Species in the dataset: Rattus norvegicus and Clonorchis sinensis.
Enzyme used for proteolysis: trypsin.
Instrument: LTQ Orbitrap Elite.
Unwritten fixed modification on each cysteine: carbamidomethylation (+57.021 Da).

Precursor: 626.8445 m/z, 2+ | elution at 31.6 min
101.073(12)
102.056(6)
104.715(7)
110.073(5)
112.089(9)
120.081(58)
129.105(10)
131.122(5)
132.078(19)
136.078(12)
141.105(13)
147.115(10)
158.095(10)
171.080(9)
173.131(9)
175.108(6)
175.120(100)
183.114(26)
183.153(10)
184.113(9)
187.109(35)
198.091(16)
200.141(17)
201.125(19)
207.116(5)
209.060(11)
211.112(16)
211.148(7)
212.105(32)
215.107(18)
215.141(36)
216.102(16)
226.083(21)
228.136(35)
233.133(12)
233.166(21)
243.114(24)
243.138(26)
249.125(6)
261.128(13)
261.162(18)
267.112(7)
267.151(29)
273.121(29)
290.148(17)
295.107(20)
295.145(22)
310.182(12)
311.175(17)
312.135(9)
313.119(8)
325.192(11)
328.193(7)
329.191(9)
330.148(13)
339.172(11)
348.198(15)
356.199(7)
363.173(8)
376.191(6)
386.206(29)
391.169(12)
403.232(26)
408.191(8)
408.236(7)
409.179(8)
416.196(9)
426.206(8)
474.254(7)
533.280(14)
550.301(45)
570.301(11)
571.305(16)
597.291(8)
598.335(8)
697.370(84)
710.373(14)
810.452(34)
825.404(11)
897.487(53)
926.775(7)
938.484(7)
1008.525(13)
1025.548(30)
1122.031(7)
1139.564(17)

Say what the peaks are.
  101.073 immonium Q
  112.089 immonium R-NH3
  120.081 immonium F
  158.095 y1-NH3
  173.131 internal SI-CO
  175.120 y1
  183.114 internal SI-H2O
  200.141 a2
  201.125 internal SI
  211.112 b2-NH3
  228.136 b2
  233.166 internal IF-CO
  261.162 internal IF
  267.151 internal FF-CO
  273.121 y2-NH3
  290.148 y2
  295.145 internal FF
  376.191 internal FLD
  386.206 y3-NH3
  403.232 y3
  533.280 y4-NH3
  550.301 y4
  570.301 y9^2+
  697.370 y5
  810.452 y6
  897.487 y7
  1008.525 y8-NH3
  1025.548 y8

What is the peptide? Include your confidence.
INQSIFFLDR
Est. probability: 0.99

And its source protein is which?
cytochrome-c oxidase (B2KYE0, Clonorchis sinensis), residues 159 to 168; number of other genes with the same peptide: 2.

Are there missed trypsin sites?
Missed cleavages: none.